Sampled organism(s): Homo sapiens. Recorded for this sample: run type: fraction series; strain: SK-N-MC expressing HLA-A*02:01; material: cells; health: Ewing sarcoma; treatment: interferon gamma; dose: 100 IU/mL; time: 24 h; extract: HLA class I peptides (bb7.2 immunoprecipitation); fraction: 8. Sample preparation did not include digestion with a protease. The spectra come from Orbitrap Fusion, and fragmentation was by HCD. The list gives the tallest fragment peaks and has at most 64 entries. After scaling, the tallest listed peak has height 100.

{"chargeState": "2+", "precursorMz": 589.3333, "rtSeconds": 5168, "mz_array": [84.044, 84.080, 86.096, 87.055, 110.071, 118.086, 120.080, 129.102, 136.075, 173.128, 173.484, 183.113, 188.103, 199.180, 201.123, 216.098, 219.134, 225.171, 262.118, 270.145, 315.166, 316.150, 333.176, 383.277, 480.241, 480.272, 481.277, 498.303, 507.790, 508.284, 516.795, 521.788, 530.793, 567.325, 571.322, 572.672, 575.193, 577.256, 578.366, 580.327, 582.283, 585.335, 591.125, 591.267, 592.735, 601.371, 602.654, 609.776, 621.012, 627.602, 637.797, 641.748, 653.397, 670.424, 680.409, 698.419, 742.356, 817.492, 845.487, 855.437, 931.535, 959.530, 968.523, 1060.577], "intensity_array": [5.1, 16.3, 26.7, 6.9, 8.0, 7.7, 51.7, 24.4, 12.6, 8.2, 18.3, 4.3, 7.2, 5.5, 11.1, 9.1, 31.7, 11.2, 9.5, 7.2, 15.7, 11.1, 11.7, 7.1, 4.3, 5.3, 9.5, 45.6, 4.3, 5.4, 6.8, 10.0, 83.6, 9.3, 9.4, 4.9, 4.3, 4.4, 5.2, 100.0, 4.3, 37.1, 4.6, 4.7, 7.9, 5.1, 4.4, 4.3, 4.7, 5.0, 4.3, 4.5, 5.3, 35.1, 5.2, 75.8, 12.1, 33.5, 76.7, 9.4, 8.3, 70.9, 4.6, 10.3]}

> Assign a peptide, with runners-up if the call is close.
- RIIDSLFNTV [0.99]

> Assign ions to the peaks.
118.086 [y(1)]; 219.134 [y(2)]; 333.176 [y(3)]; 480.241 [y(4)]; 383.277 [b(3)]; 498.303 [b(4)]; 585.335 [b(5)]; 698.419 [b(6)]; 845.487 [b(7)]; 959.530 [b(8)]; 480.272 [b(8) 2+]; 1060.577 [b(9)]; 530.793 [b(9) 2+]; 201.123 [y(2)-H2O]; 315.166 [y(3)-H2O]; 316.150 [y(3)-NH3]; 481.277 [b(4)-NH3]; 567.325 [b(5)-H2O]; 680.409 [b(6)-H2O]; 521.788 [b(9)-H2O 2+]; 670.424 [a(6)]; 817.492 [a(7)]; 931.535 [a(8)]; 580.327 [precursor-H2O 2+]; 188.103 [int. NT-CO]; 216.098 [int. NT]; 262.118 [int. FN]; 86.096 [imm L/I]; 87.055 [imm N]; 120.080 [imm F]